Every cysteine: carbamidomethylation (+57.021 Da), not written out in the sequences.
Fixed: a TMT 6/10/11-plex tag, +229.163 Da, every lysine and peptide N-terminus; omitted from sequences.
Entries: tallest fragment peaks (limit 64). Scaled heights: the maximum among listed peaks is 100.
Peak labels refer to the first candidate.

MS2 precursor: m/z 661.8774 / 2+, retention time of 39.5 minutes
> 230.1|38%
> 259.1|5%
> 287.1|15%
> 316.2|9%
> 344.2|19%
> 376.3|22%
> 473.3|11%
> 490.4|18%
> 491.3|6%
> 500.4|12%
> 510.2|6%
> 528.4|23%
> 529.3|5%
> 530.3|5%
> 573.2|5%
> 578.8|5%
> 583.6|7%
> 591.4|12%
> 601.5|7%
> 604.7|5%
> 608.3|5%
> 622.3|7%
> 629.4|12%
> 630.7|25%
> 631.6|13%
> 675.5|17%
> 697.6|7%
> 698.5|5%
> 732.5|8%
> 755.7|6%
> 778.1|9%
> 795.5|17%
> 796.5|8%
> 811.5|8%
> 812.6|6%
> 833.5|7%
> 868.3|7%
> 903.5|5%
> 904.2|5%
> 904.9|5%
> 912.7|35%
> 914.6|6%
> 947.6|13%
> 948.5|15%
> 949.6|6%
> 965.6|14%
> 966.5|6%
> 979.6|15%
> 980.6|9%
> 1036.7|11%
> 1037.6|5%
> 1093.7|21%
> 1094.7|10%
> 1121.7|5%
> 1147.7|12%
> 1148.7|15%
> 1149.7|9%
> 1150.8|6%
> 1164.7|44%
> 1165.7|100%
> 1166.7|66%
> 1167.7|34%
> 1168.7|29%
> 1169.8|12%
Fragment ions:
376.3 y1
490.4 y2
591.4 y3
795.5 y5
979.6 y7
1036.7 y8
287.1 b1
344.2 b2
528.4 b4
675.5 b5
732.5 b6
833.5 b7
947.6 b8
473.3 y2-NH3
316.2 a2
500.4 a4
491.3 y2 isotope
529.3 b4 isotope
796.5 y5 isotope
980.6 y7 isotope
1037.6 y8 isotope
Candidate: GGPSFGTNK (confidence 99%)
Formula: C53[13C]8H97N13[15N]2O17
Theoretical neutral mass: 1321.7396 Da
Matched intensity: 28%
Cleavages seen: 7 of 8
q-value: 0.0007
Measured neutral mass: 1321.740 Da
Residues whose order the peaks leave open: P3-S4

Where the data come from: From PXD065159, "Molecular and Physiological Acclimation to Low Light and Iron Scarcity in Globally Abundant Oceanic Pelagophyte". Taxonomy: Pelagomonas calceolata. Cell pellets lysed, proteins reduced, alkylated, trypsin digested, C18 desalted, TMT10plex labelled with pooled reference channels, five sets fractionated by high-pH C18 and analysed on an LTQ Orbitrap Velos. Sample details: strain: CCMP1756; material: cells; medium: Aquil synthetic seawater; mixed conditions: iron replete, deplete and resupply at high and low light, day and night, plus pooled reference; fraction: 3. Enzyme: trypsin. Fragmentation by CID; spectra measured on LTQ Orbitrap Velos. Fragment masses are of low resolution, good to about 0.5 m/z.